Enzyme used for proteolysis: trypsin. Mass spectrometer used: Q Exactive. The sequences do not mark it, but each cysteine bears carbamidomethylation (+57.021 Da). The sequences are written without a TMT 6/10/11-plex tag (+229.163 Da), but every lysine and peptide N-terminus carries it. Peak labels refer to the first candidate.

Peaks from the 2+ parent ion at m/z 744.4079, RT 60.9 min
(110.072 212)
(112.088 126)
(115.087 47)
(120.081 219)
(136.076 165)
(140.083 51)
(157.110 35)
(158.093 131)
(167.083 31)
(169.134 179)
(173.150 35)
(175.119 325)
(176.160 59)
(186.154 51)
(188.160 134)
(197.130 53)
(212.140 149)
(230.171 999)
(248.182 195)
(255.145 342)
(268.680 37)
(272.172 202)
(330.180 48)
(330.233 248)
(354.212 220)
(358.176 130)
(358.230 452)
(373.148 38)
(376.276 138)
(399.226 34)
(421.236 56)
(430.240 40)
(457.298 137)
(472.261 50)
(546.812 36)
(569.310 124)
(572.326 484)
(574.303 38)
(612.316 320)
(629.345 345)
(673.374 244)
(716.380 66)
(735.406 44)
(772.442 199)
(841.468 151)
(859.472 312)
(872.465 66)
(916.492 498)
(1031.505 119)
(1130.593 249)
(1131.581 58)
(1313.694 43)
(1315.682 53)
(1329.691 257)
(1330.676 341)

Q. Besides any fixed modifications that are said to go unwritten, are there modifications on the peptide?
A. No reportable modification.

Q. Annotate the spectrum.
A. 230.171 [whole tag] | 916.492 [y8] | 572.326 [b3] | 358.230 [b1] | 629.345 [y5] | 255.145 [y2-NH3] | 175.119 [y1] | 612.316 [y5-NH3] | 859.472 [b6] | 1130.593 [y10] | 330.233 [a1] | 673.374 [b4] | 272.172 [y2] | 772.442 [b5] | 136.076 [imm(Y)] | 841.468 [b6-H2O] | 457.298 [b2] | 158.093 [y1-NH3] | 358.176 [int. PPY] | 112.088 [imm(R-NH3)] | 716.380 [y6] | 735.406 [precursor-H2O^2] | 1313.694 [b10] | 157.110 [y1-H2O]

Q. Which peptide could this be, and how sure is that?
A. QVDTVSPPYPR
P(correct): 99%

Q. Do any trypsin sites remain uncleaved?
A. Missed cleavages: none.